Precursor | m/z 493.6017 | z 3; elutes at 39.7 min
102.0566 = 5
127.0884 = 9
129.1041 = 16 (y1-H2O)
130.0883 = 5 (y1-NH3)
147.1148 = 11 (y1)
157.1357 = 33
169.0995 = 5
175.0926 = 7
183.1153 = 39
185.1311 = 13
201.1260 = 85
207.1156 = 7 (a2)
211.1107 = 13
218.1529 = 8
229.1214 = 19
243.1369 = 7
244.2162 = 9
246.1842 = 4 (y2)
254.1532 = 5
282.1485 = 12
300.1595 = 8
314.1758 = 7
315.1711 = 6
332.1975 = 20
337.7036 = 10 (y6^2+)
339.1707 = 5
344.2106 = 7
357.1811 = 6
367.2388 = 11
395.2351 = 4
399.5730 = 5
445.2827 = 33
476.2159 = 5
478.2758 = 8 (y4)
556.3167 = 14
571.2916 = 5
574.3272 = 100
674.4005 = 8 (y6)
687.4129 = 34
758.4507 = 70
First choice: SFKGVGGGDPVTMVK (90%)
Molecular formula: C65H107N17O20S; Calculated monoisotopic mass: 1477.7599 Da; Error: +15.8 ppm; Matched intensity: 10%; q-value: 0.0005; Neutral mass: 1477.783 Da
Probable co-eluting peptide: EVAIELNAK, charge 2, m/z 493.79; its peaks: y2 218.1529, b2 229.1214, b3 300.1595, y3 332.1975, y4 445.2827, y5 574.3272, y6 687.4129, y7 758.4507

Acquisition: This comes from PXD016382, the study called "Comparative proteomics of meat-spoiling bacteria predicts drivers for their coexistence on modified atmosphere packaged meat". Sample details: material: bacterial cells; medium: meat simulation medium; time: exponential growth phase. The protease used was trypsin. Spectra were recorded on Q Exactive HF-X using HCD fragmentation.